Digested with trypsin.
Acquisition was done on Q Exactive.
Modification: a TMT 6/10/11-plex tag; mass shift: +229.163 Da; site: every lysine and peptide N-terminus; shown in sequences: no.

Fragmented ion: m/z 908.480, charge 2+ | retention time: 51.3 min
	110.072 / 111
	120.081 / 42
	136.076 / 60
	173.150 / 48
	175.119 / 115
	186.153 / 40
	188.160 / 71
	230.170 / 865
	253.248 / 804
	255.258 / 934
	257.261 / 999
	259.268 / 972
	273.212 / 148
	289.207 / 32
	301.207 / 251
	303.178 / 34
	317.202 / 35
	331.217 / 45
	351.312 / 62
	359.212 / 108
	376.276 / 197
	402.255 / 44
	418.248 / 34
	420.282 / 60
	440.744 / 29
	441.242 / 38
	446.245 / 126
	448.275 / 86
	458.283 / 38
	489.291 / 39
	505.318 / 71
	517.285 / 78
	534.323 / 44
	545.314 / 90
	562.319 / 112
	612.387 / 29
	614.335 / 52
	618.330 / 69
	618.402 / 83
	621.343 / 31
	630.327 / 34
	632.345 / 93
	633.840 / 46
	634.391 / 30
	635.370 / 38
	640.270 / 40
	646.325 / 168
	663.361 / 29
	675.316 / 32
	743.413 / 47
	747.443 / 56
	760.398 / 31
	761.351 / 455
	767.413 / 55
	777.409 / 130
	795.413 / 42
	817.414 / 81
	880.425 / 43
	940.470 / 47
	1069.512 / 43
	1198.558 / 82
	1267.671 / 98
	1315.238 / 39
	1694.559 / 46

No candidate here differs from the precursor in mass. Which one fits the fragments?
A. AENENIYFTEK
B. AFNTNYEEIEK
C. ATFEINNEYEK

The answer is B. Matching b and y ions: 3 for A, 12 for B and 4 for C.

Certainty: 99%
Ion assignments: 120.081 imm(F), 136.076 imm(Y), 230.170 intact tag, 273.212 a1, 301.207 b1, 376.276 y1, 420.282 a2, 448.275 b2, 505.318 y2, 534.323 a3, 562.319 b3, 618.402 y3, 635.370 a4, 663.361 b4, 747.443 y4, 777.409 b5, 940.470 b6, 1069.512 b7, 1198.558 b8